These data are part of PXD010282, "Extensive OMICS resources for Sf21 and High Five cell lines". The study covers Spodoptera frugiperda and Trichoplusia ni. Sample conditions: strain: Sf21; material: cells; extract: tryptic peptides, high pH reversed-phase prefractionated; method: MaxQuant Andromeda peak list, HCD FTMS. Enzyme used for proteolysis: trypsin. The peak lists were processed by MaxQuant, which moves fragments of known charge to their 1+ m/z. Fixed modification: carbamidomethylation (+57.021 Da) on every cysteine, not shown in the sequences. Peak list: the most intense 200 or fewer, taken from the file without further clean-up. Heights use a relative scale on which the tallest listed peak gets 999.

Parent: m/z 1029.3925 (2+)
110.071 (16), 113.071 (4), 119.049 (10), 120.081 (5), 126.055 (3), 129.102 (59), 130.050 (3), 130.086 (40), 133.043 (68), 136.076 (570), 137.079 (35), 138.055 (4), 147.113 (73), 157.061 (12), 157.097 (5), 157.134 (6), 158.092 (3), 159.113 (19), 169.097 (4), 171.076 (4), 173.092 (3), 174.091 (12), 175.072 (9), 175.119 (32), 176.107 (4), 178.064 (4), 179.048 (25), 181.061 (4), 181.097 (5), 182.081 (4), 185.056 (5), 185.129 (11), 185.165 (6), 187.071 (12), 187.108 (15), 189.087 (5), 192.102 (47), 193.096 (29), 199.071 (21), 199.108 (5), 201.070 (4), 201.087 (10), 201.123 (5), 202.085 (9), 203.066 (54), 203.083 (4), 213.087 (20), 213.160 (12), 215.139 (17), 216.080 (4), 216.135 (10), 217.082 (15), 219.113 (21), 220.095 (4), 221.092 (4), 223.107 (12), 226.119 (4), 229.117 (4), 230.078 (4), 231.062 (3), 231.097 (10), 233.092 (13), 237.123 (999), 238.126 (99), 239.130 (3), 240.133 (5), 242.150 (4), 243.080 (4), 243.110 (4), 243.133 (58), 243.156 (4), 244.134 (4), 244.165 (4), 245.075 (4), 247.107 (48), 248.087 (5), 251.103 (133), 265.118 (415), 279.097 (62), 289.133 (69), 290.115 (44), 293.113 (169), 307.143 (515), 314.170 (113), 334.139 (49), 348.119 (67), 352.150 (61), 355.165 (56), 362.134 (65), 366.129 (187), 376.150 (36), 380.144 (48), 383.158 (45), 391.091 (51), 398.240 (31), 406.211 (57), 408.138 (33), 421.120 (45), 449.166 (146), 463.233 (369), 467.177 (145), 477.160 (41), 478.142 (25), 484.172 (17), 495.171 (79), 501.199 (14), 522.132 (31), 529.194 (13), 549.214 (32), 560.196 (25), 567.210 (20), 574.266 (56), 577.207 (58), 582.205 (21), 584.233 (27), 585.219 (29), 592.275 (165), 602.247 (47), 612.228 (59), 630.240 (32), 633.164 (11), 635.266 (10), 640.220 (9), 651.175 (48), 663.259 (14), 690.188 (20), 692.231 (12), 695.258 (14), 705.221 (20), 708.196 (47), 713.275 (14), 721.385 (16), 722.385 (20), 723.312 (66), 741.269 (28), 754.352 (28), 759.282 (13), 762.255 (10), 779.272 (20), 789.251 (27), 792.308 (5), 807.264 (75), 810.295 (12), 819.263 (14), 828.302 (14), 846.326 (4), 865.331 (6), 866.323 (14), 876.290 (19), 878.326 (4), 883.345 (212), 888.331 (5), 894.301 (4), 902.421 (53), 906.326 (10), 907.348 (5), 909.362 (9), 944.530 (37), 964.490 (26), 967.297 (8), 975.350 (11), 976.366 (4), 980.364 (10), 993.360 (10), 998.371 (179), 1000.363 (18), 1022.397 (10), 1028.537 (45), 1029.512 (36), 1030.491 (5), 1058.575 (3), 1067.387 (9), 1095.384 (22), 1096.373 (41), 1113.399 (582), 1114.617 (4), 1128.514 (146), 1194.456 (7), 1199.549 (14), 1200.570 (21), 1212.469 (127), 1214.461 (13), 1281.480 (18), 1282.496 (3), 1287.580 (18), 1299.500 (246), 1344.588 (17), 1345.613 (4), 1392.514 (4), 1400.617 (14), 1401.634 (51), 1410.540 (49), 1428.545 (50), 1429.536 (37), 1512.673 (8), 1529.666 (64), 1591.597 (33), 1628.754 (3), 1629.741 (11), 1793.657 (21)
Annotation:
m/z 147.113: y1 +K
m/z 307.143: y2 +C
m/z 406.211: y3 +V
m/z 463.233: y4 +G
m/z 592.275: y5 +E
m/z 723.312: y6 +M
m/z 883.345: y7 +C
m/z 998.371: y8 +D
m/z 1113.399: y9 +N(deam)
m/z 1212.469: y10 +V
m/z 1299.500: y11 +S
m/z 1428.545: y12 +E
m/z 1591.597: y13 +Y
m/z 1793.657: y15 +SD
m/z 265.118: b2 +TY
m/z 352.150: b3 +S
m/z 467.177: b4 +D
m/z 630.240: b5 +Y
m/z 759.282: b6 +E
m/z 129.102: y1-H2O
m/z 130.086: y1-NH3
m/z 289.133: y2-H2O
m/z 290.115: y2-NH3
m/z 574.266: y5-H2O
m/z 865.331: y7-H2O
m/z 866.323: y7-NH3
m/z 980.364: y8-H2O
m/z 1095.384: y9-H2O
m/z 1096.373: y9-NH3
m/z 1194.456: y10-H2O
m/z 1281.480: y11-H2O
m/z 1410.540: y12-H2O
m/z 888.331: y15-H2O^2
m/z 247.107: b2-H2O
m/z 334.139: b3-H2O
m/z 449.166: b4-H2O
m/z 612.228: b5-H2O
m/z 741.269: b6-H2O
m/z 828.302: b7-H2O
m/z 237.123: a2
m/z 602.247: a5
m/z 157.097: internal GV
m/z 159.113: internal SV-CO
m/z 169.097: internal SV-H2O
m/z 175.072: internal SD-CO
m/z 185.056: internal SD-H2O
m/z 187.071: internal EG
m/z 187.108: internal SV
m/z 189.087: internal ES-CO
m/z 199.071: internal ES-H2O
m/z 203.066: internal SD
m/z 217.082: internal ES
m/z 223.107: internal YS-CO
m/z 231.062: internal N(deam)D
m/z 233.092: internal YS-H2O
m/z 251.103: internal YS
m/z 279.097: internal DY
m/z 293.113: internal YE
m/z 348.119: internal YSD-H2O
m/z 362.134: internal YES-H2O
m/z 366.129: internal YSD
m/z 380.144: internal YES
m/z 391.091: internal N(deam)DC
m/z 408.138: internal DYE
m/z 421.120: internal CME
m/z 478.142: internal CMEG
m/z 495.171: internal SDYE
m/z 522.132: internal N(deam)DCM
m/z 529.194: internal YSDY
m/z 133.043: immonium C(cam)
m/z 136.076: immonium Y
m/z 137.079: immonium Y+i
m/z 238.126: a2+i
m/z 239.130: a2+2i
What it could be:
#1 TYSDYESVN(deam)DCMEGVCK, 99%
Theoretical neutral mass: 2056.7700 Da
Share of listed intensity explained: 76%
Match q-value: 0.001
Neutral mass: 2056.770 Da
Residues the ladder does not order: T1-Y2